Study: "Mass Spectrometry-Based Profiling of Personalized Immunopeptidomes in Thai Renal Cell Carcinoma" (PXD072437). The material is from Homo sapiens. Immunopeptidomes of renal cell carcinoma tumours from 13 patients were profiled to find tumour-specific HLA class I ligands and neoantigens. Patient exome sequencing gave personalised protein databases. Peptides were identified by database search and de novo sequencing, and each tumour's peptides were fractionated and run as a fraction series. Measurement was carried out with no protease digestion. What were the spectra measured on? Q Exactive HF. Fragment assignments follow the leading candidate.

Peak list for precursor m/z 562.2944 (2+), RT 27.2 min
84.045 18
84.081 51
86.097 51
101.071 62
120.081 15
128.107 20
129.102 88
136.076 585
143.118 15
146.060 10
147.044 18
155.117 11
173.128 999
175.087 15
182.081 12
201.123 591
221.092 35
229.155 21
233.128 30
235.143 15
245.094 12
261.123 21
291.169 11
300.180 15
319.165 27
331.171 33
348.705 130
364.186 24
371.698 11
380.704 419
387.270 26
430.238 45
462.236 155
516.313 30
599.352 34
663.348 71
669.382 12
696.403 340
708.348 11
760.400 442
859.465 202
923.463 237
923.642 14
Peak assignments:
y3 387.270
y4 516.313
y5 663.348
y6 760.400
y6(2+) 380.704
y7 923.463
y7(2+) 462.236
b2 201.123
b3 364.186
y5-CH4SO 599.352
y6-CH4SO 696.403
y6-CH4SO(2+) 348.705
y6-H2O(2+) 371.698
y7-CH4SO 859.465
y7-CH4SO(2+) 430.238
a2 173.128
YP-CO internal 233.128
PM(+15.99) internal 245.094
YP internal 261.123
Imm-E-H2O 84.045
Imm-L/I 86.097
Imm-Y 136.076
Putative peptide: TVYPM(+15.99)ERLV, probability 99%
Modifications: oxidation on M5 | Theoretical neutral mass: 1122.5743 Da | Mass error: -0.1 ppm | Cleavages seen: 5 of 8 | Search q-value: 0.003 | Measured neutral mass: 1122.574 Da